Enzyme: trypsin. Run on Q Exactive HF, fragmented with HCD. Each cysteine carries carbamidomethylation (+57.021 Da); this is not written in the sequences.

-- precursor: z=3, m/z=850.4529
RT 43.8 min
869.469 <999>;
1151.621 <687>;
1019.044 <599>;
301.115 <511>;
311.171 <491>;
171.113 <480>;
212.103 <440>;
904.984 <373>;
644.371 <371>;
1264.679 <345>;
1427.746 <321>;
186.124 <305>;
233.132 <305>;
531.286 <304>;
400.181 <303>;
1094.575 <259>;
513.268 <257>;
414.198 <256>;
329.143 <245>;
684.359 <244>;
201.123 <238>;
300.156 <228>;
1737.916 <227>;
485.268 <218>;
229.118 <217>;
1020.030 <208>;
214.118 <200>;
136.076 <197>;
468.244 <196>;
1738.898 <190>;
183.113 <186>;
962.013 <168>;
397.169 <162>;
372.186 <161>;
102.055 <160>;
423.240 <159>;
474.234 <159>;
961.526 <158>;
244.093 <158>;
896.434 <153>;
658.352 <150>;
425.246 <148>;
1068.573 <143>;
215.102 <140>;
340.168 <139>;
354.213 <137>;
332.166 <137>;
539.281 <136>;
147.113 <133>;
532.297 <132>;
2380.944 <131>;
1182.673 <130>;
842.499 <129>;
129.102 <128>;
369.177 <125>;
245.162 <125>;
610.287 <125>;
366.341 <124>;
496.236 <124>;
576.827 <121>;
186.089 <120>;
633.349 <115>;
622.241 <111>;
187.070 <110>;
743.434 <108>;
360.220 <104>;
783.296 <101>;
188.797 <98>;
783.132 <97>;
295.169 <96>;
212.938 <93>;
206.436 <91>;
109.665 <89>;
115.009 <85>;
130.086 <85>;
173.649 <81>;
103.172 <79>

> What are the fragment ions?
147.11 y1+ +K, 360.22 y3+ +NV, 531.29 y5+ +GN, 644.37 y6+ +I, 743.43 y7+ +V, 842.50 y8+ +V, 1094.58 y10+ +HD, 1151.62 y11+ +G, 1264.68 y12+ +I, 1427.75 y13+ +Y, 1737.92 y16+ +PNV, 869.47 y16++, 904.98 y17++ +A, 961.53 y18++ +I, 1019.04 y19++ +D, 1068.57 y20++ +V, 171.11 b2+ +IG, 300.16 b3+ +E, 414.20 b4+ +N, 513.27 b5+ +V, 129.10 y1-H2O+, 130.09 y1-NH3+, 539.28 y10-NH3++, 397.17 b4-NH3+, 496.24 b5-NH3+, 610.29 b6-H2O+, 485.27 a5+, 186.12 int NV-CO, 187.07 int GE, 201.12 int DI-CO, 212.10 int PN, 214.12 int NV, 215.10 int VD, 229.12 int DI, 244.09 int EN, 301.12 int GEN, 311.17 int PNV, 329.14 int NVD, 400.18 int GENV, 474.23 int PNVY, 102.06 Imm-E, 136.08 Imm-Y

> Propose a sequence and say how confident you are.
IGENVDIAPNVYIGHDVVIGNNVK
Assignment confidence: almost certain
Alternative assignments: nothing close

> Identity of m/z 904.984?
Peak m/z 904.984 -> y17++: the last 17 residues (APNVYIGHDVVIGNNVK), charge 2+.